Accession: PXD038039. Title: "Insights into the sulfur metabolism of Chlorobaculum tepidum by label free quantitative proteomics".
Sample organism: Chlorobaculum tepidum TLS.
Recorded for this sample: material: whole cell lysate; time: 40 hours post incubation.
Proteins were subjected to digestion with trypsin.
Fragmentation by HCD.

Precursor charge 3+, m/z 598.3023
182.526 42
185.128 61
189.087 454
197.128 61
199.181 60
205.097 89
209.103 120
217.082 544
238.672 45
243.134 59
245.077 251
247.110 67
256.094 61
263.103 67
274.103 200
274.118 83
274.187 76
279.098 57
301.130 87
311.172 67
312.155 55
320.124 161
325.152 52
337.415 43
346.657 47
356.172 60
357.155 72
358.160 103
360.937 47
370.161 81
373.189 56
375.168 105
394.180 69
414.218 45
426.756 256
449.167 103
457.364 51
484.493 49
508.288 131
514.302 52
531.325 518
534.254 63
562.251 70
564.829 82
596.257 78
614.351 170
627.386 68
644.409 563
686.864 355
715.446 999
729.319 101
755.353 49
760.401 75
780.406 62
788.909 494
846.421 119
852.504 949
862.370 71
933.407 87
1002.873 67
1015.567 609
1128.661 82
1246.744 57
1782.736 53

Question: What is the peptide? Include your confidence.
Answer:
1. TDGFDELYHAIGSIVR: firm, 99%

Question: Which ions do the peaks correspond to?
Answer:
y2	274.187
y5	531.325
y6	644.409
y7	715.446
y8	852.504
y8^2	426.756
y9	1015.567
y9^2	508.288
y10	1128.661
y10^2	564.829
y12^2	686.864
y13^2	760.401
y14^2	788.909
y15^2	846.421
b2	217.082
b3	274.103
y5-NH3	514.302
y6-NH3	627.386
b3-H2O	256.094
a2	189.087
int(AI)	185.128
int(GF)	205.097
int(HA)	209.103
int(EL)	243.134
int(DE)	245.077
int(FD)	263.103
int(YH)	301.130
int(DGF)	320.124
int(DEL)	358.160
int(GFDE)	449.167

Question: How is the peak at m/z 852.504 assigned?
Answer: The ion y8 gives the peak at m/z 852.504; it corresponds to the last 8 residues (HAIGSIVR), charge 1+.

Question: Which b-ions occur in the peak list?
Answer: b2 and b3.

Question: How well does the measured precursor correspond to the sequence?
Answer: The calculated m/z is 598.3003, so the error is +3.3 ppm.